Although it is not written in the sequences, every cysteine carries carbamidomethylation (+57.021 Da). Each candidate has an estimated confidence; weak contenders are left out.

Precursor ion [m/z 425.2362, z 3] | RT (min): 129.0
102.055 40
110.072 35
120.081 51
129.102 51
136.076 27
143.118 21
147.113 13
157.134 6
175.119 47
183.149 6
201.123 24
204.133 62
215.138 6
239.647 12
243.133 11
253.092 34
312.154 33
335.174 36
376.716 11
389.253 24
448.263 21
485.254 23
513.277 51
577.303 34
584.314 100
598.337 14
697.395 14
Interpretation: NRIEALELMGK - very strong, 99%
Calculated mass: 1272.6860 Da
Precursor mass error: +0.6 ppm
Explained intensity: 54%
Bond coverage: 7 of 10
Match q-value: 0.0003
From protein: Uncharacterized protein (PP_3106, Q88I93)
Protein's organism: Pseudomonas putida
Explained peaks: 102.055 -> imm(E) | 129.102 -> y1-H2O | 147.113 -> y1 | 204.133 -> y2 | 215.138 -> IE-CO internal | 243.133 -> IE internal | 335.174 -> y3 | 448.263 -> y4 | 513.277 -> b4 | 577.303 -> y5 | 584.314 -> b5 | 697.395 -> b6

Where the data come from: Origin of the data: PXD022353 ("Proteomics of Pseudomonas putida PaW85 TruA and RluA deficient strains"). Species sampled: Pseudomonas putida KT2440. Sample details: strain: PaW85 (KT2440 isogenic); material: whole cells; genotype: rluA deletion; medium: M9 glucose + casamino acids; time: mid-log phase. The proteins underwent trypsin digestion. Acquired on LTQ Orbitrap XL.